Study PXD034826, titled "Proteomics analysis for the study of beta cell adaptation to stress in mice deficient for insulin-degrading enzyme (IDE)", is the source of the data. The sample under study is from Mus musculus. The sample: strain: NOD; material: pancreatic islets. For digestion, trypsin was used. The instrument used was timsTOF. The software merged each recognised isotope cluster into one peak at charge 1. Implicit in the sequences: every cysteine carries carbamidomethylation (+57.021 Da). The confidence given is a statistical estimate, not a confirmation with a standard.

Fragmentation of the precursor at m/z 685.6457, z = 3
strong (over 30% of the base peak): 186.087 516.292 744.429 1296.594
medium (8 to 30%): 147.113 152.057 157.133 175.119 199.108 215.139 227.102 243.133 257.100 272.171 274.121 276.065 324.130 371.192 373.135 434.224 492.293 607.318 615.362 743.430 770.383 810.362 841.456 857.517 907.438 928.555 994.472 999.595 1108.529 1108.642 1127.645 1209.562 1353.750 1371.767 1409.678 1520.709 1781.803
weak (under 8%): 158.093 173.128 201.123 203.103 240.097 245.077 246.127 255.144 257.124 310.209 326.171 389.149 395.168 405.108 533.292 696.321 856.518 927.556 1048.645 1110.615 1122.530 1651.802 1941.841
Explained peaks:
- 158.093: y1-NH3
- 175.119: y1
- 246.127: a2
- 274.121: b2
- 371.192: internal-EQL
- 373.135: internal-DEQ
- 389.149: b3
- 405.108: internal-CDE
- 492.293: y4
- 607.318: y5
- 770.383: y6
- 907.438: y7
- 994.472: y8
- 1122.530: y9
- 1209.562: y10
- 1296.594: y11
- 1409.678: y12
- 1520.709: y13-NH3
- 1781.803: y15
- 1941.841: y16
Top hit: LCDEQLSSQSHYDFGLR (prob. 0.99)
Mods: only the fixed ones | Chemical formula: C87H131N25O31S | Calculated mass: 2053.9164 Da | Intensity explained: 33% | Bond coverage: 13 of 16 | Protein: Cytoplasmic dynein 1 heavy chain 1 (Dync1h1, Q9JHU4) | Protein's organism: Mus musculus | Observed mass: 2053.915 Da